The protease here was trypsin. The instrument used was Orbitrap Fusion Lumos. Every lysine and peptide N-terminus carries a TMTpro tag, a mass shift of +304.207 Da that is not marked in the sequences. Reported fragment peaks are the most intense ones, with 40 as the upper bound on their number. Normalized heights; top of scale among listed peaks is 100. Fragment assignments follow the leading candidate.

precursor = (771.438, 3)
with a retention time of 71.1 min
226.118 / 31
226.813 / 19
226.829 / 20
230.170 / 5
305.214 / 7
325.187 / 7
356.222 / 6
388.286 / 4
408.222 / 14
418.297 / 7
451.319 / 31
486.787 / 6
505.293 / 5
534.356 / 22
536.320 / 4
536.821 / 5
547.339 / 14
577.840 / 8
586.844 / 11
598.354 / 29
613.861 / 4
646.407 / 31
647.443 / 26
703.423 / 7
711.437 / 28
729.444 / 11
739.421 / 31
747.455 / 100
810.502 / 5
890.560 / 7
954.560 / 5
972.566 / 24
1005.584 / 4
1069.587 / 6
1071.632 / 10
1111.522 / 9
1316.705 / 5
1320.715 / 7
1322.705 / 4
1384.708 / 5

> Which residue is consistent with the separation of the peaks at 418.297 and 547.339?
Gap of 129.042 observed, consistent with residue mass 129.043 for glutamate (E).

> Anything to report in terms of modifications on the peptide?
Yes. On the peptide: oxidation on M15.

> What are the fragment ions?
451.319 = y(1)+, 598.354 = y(2)+, 711.437 = y(3)+, 356.222 = y(3)++, 810.502 = y(4)+, 954.560 = y(6)+, 1069.587 = y(7)+, 418.297 = b(1)+, 547.339 = b(2)+, 646.407 = b(3)+, 747.455 = b(4)+, 972.566 = b(6)+, 1071.632 = b(7)+, 534.356 = y(2)-CH4SO+, 647.443 = y(3)-CH4SO+, 890.560 = y(6)-CH4SO+, 1005.584 = y(7)-CH4SO+, 729.444 = b(4)-H2O+, 226.118 = internal PQ, 325.187 = internal PQV, 305.214 = tag ion

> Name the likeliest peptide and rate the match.
1) LEVTPQVTADGSVIM[+15.9949]K - firm

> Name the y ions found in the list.
y1, y2, y3, y4, y6 and y7.

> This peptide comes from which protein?
Fimbrial assembly protein (pilQ, Q6MPI6), residues 606 to 621.

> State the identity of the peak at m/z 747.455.
m/z 747.455 is assigned as b(4)+, that is, the first 4 residues (LEVT), charge 1+.